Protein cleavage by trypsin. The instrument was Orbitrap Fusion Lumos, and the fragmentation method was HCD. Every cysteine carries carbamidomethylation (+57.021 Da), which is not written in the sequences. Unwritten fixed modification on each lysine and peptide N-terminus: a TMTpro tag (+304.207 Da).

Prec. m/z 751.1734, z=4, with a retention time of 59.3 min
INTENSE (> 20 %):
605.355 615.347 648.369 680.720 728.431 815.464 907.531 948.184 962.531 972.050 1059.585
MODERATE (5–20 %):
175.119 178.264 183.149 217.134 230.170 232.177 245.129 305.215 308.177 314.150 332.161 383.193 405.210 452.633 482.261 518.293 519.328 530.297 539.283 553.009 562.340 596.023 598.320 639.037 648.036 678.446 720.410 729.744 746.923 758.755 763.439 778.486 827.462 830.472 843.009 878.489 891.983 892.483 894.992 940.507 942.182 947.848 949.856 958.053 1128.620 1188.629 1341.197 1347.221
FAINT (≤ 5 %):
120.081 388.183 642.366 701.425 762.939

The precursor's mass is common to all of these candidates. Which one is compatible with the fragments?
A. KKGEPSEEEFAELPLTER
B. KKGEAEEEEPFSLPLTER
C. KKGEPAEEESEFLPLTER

B, which is KKGEAEEEEPFSLPLTER.

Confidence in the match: 0.99
Labelled peaks: 120.081: imm F, 175.119: y1, 217.134: internal-PF-CO, 245.129: internal-PF, 305.215: intact tag, 308.177: y5++, 314.150: internal-PFS-H2O, 332.161: internal-PFS, 388.183: y3-NH3, 405.210: y3, 452.633: b4+++, 518.293: y4, 519.328: b6+++, 530.297: y9++, 562.340: b7+++, 598.320: y5-NH3, 605.355: b8+++, 615.347: y5, 648.369: b9+++, 678.446: b4++, 680.720: b10+++, 728.431: y6, 729.744: b11+++, 746.923: p-NH3++++, 758.755: b12+++, 778.486: b6++, 815.464: y7, 843.009: b7++, 907.531: b8++, 962.531: y8, 972.050: b9++, 1059.585: y9, 1128.620: b12-H2O++, 1188.629: y10